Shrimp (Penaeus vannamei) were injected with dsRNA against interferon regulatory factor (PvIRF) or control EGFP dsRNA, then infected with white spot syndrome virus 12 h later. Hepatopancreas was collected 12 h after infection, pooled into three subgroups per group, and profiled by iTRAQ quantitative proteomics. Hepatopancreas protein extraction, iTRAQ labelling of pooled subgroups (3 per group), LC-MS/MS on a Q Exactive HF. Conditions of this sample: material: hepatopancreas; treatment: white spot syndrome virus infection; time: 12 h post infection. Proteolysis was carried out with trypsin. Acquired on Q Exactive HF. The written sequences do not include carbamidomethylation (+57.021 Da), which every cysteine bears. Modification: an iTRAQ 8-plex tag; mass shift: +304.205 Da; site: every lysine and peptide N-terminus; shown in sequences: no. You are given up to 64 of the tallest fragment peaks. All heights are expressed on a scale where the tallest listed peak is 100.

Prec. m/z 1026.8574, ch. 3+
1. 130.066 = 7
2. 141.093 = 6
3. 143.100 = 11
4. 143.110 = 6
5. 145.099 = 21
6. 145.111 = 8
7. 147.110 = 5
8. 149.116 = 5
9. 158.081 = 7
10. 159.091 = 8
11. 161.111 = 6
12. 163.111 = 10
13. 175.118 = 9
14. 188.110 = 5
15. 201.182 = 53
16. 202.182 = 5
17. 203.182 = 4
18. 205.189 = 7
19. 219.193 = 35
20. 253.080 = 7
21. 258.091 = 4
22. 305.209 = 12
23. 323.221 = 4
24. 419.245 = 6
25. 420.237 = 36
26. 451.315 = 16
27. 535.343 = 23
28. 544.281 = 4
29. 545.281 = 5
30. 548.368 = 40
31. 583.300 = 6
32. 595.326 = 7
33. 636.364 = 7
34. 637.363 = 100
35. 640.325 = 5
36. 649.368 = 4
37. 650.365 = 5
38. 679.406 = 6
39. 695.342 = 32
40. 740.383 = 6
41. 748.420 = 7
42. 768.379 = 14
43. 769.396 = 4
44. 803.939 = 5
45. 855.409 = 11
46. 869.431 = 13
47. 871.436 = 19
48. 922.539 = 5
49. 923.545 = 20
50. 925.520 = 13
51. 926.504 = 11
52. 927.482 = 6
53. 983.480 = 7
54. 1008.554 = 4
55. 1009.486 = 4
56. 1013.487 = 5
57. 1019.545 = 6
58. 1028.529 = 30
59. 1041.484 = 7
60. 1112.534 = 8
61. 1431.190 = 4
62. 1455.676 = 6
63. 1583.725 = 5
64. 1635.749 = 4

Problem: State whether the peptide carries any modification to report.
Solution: No, there is none to report.

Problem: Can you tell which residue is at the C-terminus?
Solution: Residue: lysine (K).

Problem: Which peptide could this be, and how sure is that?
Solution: DYGQSWALDDQPCEEKPK
Reliability: high, 99%
Alternative assignments: none

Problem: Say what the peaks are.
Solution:
159.091	W immonium
305.209	intact tag
420.237	b1
451.315	y1
548.368	y2
583.300	b2
640.325	b3
740.383	a4
748.420	y7^2
768.379	b4
803.939	y8-NH3^2
855.409	b5
927.482	y10^2
1013.487	a6
1019.545	y12^2
1041.484	b6
1112.534	b7
1455.676	b10
1583.725	b11

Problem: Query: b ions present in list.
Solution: b1, b2, b3, b4, b5, b6, b7, b10 and b11.

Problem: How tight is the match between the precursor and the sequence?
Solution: The error is -0.9 ppm, given a calculated m/z of 1026.8584.

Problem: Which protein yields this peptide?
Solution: Putative hemocytin (C7M84_019118, A0A3R7P7D5), residues 2382 to 2399.